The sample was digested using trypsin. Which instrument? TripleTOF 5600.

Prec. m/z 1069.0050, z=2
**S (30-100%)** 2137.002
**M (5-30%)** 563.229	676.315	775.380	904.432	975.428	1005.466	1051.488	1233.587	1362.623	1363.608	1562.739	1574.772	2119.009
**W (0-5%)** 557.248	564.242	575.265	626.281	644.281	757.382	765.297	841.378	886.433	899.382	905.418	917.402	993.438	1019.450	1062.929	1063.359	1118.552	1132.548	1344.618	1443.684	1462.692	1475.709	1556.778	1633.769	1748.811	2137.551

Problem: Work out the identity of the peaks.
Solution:
mz,ion
563.229,y5
676.315,y6 +I
1005.466,y9 +TEV
1118.552,y10 +L
1475.709,y13 +LED
1562.739,y14 +S
1633.769,y15 +A
1748.811,y16 +D
575.265,b6
775.380,b8 +SL
904.432,b9 +E
1019.450,b10 +D
1233.587,b12 +LT
1362.623,b13 +E
1574.772,b15 +VI
557.248,b6-H2O
644.281,b7-H2O
1344.618,b13-H2O
1443.684,b14-H2O
1556.778,b15-H2O
2137.002,p

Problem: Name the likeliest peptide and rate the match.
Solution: SSITDASLEDLTEVIGDEDK
Confidence: 99%

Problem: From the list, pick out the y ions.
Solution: y5, y6, y9, y10, y13, y14, y15 and y16.

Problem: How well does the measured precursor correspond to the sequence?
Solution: Theoretical m/z 1069.0052; mass error -0.2 ppm.

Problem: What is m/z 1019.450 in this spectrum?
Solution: Peak m/z 1019.450 -> b10: the first 10 residues (SSITDASLED), charge 1+.